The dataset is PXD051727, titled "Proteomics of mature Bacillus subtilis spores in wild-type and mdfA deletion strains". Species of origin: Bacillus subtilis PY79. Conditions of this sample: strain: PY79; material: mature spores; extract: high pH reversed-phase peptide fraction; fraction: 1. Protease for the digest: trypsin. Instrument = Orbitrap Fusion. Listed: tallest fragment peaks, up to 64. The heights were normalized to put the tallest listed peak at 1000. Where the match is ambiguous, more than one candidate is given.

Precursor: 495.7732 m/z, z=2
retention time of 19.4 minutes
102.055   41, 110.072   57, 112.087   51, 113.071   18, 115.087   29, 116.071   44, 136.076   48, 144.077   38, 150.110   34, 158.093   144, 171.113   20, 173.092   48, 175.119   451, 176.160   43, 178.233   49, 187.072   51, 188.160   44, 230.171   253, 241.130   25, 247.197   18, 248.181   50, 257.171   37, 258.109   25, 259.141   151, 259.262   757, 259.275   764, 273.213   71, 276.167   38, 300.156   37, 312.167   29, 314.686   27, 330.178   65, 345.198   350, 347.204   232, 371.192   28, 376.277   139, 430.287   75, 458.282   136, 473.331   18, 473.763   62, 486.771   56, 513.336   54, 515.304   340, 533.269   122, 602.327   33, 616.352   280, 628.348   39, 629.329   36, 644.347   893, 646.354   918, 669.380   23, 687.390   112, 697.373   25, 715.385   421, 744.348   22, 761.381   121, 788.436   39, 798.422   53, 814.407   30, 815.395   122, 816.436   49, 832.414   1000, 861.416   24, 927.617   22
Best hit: [TMT6plex]-DLGEATR [0.99]
PTMs: a TMT 6/10/11-plex tag on the N-terminus; Chemical formula: C38[13C]4H72N11[15N]O15; Monoisotopic mass: 989.5345 Da; Precursor error: -2.6 ppm; Explained intensity: 59%; Backbone bonds with an ion: 6 of 6; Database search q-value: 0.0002; Measured neutral mass: 989.532 Da
Peak labels:
| m/z | ion |
|---|---|
| 175.119 | y1 |
| 276.167 | y2 |
| 347.204 | y3 |
| 533.269 | y5 |
| 646.354 | y6 |
| 345.198 | b1 |
| 458.282 | b2 |
| 515.304 | b3 |
| 644.347 | b4 |
| 715.385 | b5 |
| 816.436 | b6 |
| 158.093 | y1-NH3 |
| 259.141 | y2-NH3 |
| 330.178 | y3-NH3 |
| 628.348 | y6-H2O |
| 629.329 | y6-NH3 |
| 697.373 | b5-H2O |
| 798.422 | b6-H2O |
| 430.287 | a2 |
| 616.352 | a4 |
| 687.390 | a5 |
| 788.436 | a6 |
| 486.771 | precursor-H2O(2+) |
| 171.113 | internal LG |
| 173.092 | internal AT |
| 187.072 | internal GE |
| 258.109 | internal GEA |
| 300.156 | internal LGE |
| 371.192 | internal LGEA |
| 102.055 | immonium E |
| 112.087 | immonium R-NH3 |
| 230.171 | intact tag |